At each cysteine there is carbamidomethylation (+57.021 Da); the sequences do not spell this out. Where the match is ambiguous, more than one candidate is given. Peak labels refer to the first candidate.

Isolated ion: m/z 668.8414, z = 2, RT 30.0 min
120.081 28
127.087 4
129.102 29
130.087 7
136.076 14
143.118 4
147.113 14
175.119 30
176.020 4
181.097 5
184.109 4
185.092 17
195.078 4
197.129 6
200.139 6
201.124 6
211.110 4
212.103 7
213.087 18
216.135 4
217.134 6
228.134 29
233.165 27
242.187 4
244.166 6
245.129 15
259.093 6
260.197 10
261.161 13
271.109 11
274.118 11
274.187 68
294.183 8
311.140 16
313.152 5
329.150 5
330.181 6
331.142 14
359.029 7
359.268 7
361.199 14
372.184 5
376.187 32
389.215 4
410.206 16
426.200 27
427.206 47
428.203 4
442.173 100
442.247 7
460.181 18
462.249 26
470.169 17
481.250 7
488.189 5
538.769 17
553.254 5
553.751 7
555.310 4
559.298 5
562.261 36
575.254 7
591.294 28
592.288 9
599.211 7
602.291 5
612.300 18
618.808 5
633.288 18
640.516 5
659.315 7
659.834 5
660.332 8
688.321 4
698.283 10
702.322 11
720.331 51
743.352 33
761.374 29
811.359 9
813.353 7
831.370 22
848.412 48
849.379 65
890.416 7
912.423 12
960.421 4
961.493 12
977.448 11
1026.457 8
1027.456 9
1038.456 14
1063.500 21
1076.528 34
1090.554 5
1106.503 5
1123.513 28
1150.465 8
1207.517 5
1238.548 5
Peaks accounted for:
  274.19 y2+
  848.41 y7+
  1076.53 y9+
  376.19 b3+
  175.12 y1+
  761.37 y6+
  120.08 imm(F)
  233.17 a2+
  1063.50 b9+
  612.30 y10++
  633.29 y5+
  538.77 y9++
  261.16 b2+
  961.49 y8+
  660.33 p-NH3++
  481.25 y8++
  659.83 p-H2O++
  372.18 y3-NH3+
  389.22 y3+
Peptide candidates:
1. LFN(+0.98)LSKEDDVR: 99%
PTMs: deamidation on N3
Monoisotopic mass: 1335.6670 Da
Precursor error: +0.9 ppm
Intensity explained: 28%
Protein match: Small ribosomal subunit protein eS6 (RPS6, P62753)
Protein positions: 144-154
Taxon: Homo sapiens
Observed mass: 1335.668 Da

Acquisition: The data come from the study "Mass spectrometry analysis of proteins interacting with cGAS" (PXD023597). Source organism: Homo sapiens. Experimental condition: strain: HEK293A; material: cell lysate immunoprecipitate; extract: S-protein agarose pull-down, SDS-PAGE gel slices, trypsin digest. Proteins were cut into peptides with trypsin. Instrument = LTQ Orbitrap Elite; fragmentation = HCD.